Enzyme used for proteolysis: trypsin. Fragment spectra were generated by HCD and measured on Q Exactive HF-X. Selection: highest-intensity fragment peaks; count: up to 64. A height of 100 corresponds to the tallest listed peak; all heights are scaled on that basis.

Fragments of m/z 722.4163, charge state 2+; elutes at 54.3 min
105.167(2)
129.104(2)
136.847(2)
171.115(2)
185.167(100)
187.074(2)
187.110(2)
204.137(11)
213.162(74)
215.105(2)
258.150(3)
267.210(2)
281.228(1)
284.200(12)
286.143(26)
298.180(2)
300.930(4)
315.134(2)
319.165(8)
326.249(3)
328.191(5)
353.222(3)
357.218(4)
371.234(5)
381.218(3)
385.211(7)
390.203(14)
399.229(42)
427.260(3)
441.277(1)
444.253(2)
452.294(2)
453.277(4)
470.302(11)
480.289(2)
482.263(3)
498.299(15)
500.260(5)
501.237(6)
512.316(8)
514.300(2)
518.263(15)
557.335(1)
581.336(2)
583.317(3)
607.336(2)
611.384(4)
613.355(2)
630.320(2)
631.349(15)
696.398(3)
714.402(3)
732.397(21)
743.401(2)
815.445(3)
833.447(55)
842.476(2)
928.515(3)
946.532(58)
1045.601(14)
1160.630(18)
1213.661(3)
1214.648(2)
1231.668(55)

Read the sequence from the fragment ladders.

A neutral mass of 1442.818 Da follows from the precursor at m/z 722.4163 with charge 2+.

y-ion ladder, read starting at the C-terminus, from H2O plus a proton (19.018):
y2 204.137: +185.119 = a gap that may be G + K (this step gives no order)
y3 319.165: +115.028 = D
y4 390.203: +71.038 = A
y5 518.263: +128.060 = Q
y6 631.349: +113.086 = L/I
y7 732.397: +101.048 = T
y8 833.447: +101.050 = T
y9 946.532: +113.085 = L/I
y10 1045.601: +99.069 = V
y11 1160.630: +115.029 = D
y12 1231.668: +71.038 = A
MH+ exceeds the last y ion by 212.16, corresponding to a gap that may be L/I + V (this step gives no order)

b-ion series, N-terminus onward, starting at 1.007 (a proton):
b2 213.162: +212.155 = a gap that may be L/I + V (this step gives no order)
b3 284.200: +71.038 = A
b4 399.229: +115.029 = D
b5 498.299: +99.070 = V
b6 611.384: +113.085 = L/I

These steps get as far as <212.155>ADVLTTLQAD<185.119>, leaving the gaps open. L = Leu or Ile.

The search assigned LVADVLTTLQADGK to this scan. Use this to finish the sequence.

Gap 212.155 -> LV (212.152)
Gap 185.119 -> GK (185.116)
The whole peptide comes to 1442.798 Da, against 1442.818 measured.

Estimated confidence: near certain, 99%
Assignments:
| m/z | ion |
|---|---|
| 185.17 | a2 |
| 213.16 | b2 |
| 946.53 | y9 |
| 1231.67 | y12 |
| 833.45 | y8 |
| 399.23 | b4 |
| 286.14 | int. VAD |
| 732.40 | y7 |
| 1160.63 | y11 |
| 631.35 | y6 |
| 518.26 | y5 |
| 498.30 | b5 |
| 390.20 | y4 |
| 1045.60 | y10 |
| 284.20 | b3 |
| 470.30 | a5 |
| 204.14 | y2 |
| 319.17 | y3 |
| 385.21 | int. VADV |
| 501.24 | y5-17 |
| 328.19 | int. DVL |
| 371.23 | a4 |
| 611.38 | b6 |
| 928.52 | y9-18 |
| 1213.66 | y12-18 |
| 381.22 | b4-18 |
| 607.34 | y12-18(2+) |
| 480.29 | b5-18 |
| 171.12 | int. VA |
| 129.10 | y1-18 |
| 1214.65 | y12-17 |
| 215.11 | int. DV |
| 187.11 | y2-17 |
| 444.25 | int. TTLQ |
| 514.30 | y10-18(2+) |
| 315.13 | int. QAD |
| 187.07 | int. AD |